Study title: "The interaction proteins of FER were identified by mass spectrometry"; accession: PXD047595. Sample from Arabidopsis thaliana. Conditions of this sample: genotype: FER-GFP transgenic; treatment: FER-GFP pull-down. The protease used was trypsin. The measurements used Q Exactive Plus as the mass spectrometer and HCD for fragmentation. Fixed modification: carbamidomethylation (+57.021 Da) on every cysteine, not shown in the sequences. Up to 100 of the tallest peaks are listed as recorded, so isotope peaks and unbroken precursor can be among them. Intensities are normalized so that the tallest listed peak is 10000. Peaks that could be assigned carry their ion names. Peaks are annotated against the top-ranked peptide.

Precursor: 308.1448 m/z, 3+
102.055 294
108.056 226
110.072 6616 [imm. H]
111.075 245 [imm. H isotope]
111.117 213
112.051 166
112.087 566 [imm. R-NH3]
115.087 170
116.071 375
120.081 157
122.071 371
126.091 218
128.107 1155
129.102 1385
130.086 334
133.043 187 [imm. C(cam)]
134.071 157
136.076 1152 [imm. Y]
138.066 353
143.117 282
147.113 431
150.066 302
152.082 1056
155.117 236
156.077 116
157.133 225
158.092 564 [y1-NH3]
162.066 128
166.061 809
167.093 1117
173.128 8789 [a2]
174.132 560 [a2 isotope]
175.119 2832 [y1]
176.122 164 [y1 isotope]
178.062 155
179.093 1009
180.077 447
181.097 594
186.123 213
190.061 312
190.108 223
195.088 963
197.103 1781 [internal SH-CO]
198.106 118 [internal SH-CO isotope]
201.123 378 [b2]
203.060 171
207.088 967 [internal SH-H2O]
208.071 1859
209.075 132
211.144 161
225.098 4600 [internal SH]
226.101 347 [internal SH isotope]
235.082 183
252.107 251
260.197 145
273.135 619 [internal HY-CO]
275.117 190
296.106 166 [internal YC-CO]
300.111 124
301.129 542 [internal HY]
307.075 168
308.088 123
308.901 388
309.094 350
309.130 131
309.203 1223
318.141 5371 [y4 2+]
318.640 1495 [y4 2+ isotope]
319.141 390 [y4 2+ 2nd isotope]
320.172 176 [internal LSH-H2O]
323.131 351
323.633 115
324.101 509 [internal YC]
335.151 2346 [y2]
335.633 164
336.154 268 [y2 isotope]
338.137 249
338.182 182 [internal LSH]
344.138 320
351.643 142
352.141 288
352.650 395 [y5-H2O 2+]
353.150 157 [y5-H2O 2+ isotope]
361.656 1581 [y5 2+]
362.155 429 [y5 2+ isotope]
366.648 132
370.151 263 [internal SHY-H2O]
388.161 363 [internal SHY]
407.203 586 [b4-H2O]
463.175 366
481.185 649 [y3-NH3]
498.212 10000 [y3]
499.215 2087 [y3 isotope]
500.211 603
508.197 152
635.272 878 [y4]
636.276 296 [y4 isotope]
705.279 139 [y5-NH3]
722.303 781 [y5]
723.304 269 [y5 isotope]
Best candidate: SLSHYCR
Confidence: high, 99%
Also possible: -
PTMs: only the fixed ones
Elemental formula: C38H59N13O12S
Precursor error: -0.1 ppm
Backbone bonds with an ion: 5 of 6
From protein: Ribulose bisphosphate carboxylase large chain (rbcL, O03042)
Location: 279-285
Species: Arabidopsis thaliana
Termini: one end was not made by the enzyme
Order taken from the database: S1-L2